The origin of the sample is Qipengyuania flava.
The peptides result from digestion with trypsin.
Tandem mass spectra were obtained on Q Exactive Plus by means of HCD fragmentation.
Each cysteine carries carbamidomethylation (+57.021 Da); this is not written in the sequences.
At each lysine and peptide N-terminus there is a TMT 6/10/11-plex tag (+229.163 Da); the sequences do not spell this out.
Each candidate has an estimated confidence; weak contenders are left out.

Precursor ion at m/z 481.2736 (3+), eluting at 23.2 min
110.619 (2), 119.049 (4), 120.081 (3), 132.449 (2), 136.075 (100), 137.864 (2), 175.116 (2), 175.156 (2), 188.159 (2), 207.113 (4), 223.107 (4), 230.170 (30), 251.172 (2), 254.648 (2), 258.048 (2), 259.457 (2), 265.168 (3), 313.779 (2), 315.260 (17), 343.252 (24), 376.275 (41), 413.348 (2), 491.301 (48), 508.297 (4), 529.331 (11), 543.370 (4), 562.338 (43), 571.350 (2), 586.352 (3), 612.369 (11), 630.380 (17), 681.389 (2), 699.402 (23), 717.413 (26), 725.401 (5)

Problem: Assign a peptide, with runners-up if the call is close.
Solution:
1) IWTSYADK (prob. 0.99)

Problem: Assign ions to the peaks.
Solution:
136.08	imm. Y
230.17	intact tag
315.26	a1
343.25	b1
376.28	y1
491.30	y2
529.33	b2
562.34	y3
612.37	b3-H2O
630.38	b3
699.40	b4-H2O
717.41	b4
725.40	y4